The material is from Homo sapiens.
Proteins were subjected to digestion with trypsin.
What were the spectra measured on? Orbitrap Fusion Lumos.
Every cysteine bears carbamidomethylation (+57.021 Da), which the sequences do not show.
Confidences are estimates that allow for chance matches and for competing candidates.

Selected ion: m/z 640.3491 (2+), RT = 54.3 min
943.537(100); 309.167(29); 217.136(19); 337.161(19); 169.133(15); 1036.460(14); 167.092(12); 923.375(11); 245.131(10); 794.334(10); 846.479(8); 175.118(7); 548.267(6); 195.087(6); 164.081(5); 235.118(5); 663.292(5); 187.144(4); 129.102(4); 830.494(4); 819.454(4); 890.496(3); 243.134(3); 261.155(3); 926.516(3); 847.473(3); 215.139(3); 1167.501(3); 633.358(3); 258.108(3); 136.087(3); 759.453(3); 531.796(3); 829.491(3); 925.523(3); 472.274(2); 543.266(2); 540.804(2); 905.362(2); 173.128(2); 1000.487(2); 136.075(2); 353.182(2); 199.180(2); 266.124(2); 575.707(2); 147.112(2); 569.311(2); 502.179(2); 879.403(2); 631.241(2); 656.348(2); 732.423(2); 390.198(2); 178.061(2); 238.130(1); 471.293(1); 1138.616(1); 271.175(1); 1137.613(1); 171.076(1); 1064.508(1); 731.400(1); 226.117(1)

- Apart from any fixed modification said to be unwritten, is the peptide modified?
  No, none.

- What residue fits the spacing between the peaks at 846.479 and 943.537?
  The gap is 97.058, which matches proline (P), residue mass 97.053.

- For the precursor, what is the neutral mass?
  The value is 1278.684 Da, the product of (m/z − 1.00728) and 2.

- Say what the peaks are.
  int(GH-CO) = 167.092; y1 = 175.118; int(GH) = 195.087; int(HP) = 235.118; int(AGH) = 266.124; y2-NH3 = 271.175; a4 = 309.167; b4 = 337.161; y8²⁺ = 472.274; y9-H2O²⁺ = 531.796; y9²⁺ = 540.804; y10²⁺ = 569.311; y6 = 759.453; y7 = 846.479; b9 = 879.403; y8-H2O = 925.523; y8-NH3 = 926.516; y8 = 943.537; y10 = 1137.613; y10 13C = 1138.616

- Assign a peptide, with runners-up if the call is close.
  AAGHPSMNLLLR
Conf.: confident

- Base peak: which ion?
  The peak at m/z 943.537 is the ion y8, which here means the last 8 residues (PSMNLLLR), charge 1+.

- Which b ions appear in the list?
  b4 and b9.

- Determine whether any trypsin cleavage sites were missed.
  Missed sites: 0.

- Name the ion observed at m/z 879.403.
  It is b9 at m/z 879.403: the first 9 residues (AAGHPSMNL), charge 1+.